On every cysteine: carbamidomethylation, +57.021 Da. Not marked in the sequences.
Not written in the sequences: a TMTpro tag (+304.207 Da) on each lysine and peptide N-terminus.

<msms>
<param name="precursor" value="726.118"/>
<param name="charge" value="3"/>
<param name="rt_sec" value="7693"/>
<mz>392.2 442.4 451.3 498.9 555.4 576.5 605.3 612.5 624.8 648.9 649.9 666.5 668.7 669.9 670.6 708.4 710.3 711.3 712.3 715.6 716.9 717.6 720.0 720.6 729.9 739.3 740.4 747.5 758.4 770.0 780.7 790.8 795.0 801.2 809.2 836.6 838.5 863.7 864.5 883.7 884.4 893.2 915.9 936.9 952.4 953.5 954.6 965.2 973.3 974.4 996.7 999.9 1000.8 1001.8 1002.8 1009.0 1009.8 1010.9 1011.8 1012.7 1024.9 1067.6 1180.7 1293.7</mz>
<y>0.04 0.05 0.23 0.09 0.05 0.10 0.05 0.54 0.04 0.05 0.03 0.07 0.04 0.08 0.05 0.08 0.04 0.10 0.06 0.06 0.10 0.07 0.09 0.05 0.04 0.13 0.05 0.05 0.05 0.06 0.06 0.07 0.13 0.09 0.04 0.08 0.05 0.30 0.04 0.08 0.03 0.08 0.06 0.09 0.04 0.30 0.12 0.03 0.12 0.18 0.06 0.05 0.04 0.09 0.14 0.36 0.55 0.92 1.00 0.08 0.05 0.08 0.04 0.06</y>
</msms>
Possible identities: {"SLAYVDNILKK": "99%"}
Modified residues: only the fixed ones | Elemental formula: C82[13C]21H173N17[15N]6O26 | Intensity explained: 33% | Bonds covered: 10 of 10 | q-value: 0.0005 | From protein: Serine/threonine-protein kinase N2 (PKN2, Q16513) | Protein positions: 78-88 | Taxon: Homo sapiens | Stretches of unproven order: none
Assignments:
mz,ion
612.5,y5++
863.7,b10++
953.5,b6
451.3,y1
739.3,b4
954.6,b6 M+1
576.5,b3
498.9,y3++
801.2,y8++
1067.6,b7
669.9,y6++
883.7,y2
836.6,y9++
893.2,y10++
996.7,y3
1293.7,b9
838.5,b5
555.4,y4++
740.4,b4 M+1
442.4,y2++
1180.7,b8
392.2,b1

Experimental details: The sample is from Homo sapiens. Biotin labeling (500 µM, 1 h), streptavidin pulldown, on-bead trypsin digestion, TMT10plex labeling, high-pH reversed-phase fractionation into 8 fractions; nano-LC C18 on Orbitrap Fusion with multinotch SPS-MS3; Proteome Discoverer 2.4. Sample details: strain: HEK293A; material: cells; extract: streptavidin pulldown of biotinylated proteins; multiplexed conditions: Galphaq(Q209L)-TurboID, Galphaq(wild type)-TurboID, TurboID-CaaX control. Digested with trypsin. The peptide ions were fragmented by CID; the mass spectrometer was Orbitrap Fusion. The fragment scans are low resolution (about ±0.5 m/z).